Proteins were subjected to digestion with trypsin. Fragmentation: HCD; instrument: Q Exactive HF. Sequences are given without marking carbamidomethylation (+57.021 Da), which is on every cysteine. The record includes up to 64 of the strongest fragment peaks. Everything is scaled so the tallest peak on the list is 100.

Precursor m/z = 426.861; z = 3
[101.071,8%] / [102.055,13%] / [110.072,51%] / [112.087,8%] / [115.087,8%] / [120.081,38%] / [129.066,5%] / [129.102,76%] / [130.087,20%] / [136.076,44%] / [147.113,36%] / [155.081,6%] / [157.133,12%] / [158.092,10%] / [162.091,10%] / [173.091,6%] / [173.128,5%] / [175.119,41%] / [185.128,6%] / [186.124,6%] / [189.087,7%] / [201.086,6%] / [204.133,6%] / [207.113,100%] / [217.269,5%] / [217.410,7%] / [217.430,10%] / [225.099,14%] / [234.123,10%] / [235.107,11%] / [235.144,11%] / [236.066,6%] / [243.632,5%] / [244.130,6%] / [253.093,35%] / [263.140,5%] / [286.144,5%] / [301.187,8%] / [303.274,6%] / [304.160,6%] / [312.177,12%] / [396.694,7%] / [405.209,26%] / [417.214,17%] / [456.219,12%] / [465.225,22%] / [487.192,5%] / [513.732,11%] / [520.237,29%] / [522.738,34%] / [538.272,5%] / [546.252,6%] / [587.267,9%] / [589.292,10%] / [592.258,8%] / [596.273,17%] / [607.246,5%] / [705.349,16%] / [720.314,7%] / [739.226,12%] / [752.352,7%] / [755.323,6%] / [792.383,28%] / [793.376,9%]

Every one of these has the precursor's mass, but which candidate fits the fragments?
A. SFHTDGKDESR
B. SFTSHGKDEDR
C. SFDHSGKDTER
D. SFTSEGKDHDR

C; SFDHSGKDTER. Looking at matched b and y ions, we get 4 for A, 4 for B, 12 for C and 4 for D.

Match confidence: 99%
Identified fragments:
y1	175.119
y2	304.160
y3	405.209
y4	520.237
y6	705.349
y7	792.383
y7 2+	396.694
y8 2+	465.225
y9 2+	522.738
y10 2+	596.273
b2	235.107
b4	487.192
y1-NH3	158.092
y8-H2O 2+	456.219
y9-H2O 2+	513.732
y10-H2O 2+	587.267
a2	207.113
GK internal	186.124
HS internal	225.099
KD internal	244.130
DH internal	253.093
immonium E	102.055
immonium H	110.072
immonium R-NH3	112.087
immonium F	120.081